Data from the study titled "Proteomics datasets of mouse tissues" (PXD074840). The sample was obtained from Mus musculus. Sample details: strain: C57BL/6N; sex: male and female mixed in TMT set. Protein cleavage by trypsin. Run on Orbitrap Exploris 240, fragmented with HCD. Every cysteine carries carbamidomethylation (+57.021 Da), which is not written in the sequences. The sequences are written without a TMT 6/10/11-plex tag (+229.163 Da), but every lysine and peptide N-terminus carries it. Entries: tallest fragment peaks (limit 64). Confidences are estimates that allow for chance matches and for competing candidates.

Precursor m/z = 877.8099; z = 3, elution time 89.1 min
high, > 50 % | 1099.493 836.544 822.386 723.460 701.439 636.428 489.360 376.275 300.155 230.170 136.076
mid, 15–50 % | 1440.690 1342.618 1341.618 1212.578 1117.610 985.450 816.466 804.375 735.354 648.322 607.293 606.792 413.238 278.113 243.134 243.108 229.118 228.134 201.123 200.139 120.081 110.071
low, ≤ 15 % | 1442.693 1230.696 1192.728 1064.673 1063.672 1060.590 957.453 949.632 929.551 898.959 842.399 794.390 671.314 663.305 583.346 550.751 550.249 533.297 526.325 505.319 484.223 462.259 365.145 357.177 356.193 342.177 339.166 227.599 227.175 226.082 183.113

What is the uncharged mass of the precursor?
The value is 2630.408 Da, the product of (m/z − 1.00728) and 3.

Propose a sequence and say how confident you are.
TMADSSYNLEVQNILSFLK
Estimated confidence: 0.99

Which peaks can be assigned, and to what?
376.275 = y1; 489.360 = y2; 636.428 = y3; 723.460 = y4; 836.544 = y5; 949.632 = y6; 1063.672 = y7; 462.259 = b2; 533.297 = b3; 648.322 = b4; 735.354 = b5; 822.386 = b6; 985.450 = b7; 1099.493 = b8; 1212.578 = b9; 1341.618 = b10; 1440.690 = b11; 804.375 = b6-H2O; 794.390 = a6; 957.453 = a7; 183.113 = internal LS-H2O; 200.139 = internal NL-CO; 201.123 = internal LS; 227.175 = internal IL; 228.134 = internal NL; 229.118 = internal EV; 243.108 = internal QN; 243.134 = internal LE; 278.113 = internal YN; 339.166 = internal NLE-H2O; 342.177 = internal VQN; 356.193 = internal QNI; 357.177 = internal NLE; 365.145 = internal SYN; 120.081 = Imm-F; 136.076 = Imm-Y; 230.170 = cleaved tag; 1064.673 = y7 iso1; 1342.618 = b10 iso1

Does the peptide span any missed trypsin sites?
No, none.

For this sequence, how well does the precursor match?
Calculated m/z: 877.8083; error: +1.8 ppm.

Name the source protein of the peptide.
Fermitin family homolog 2 (Fermt2, Q8CIB5), residues 479 to 497.

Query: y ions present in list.
y1, y2, y3, y4, y5, y6 and y7.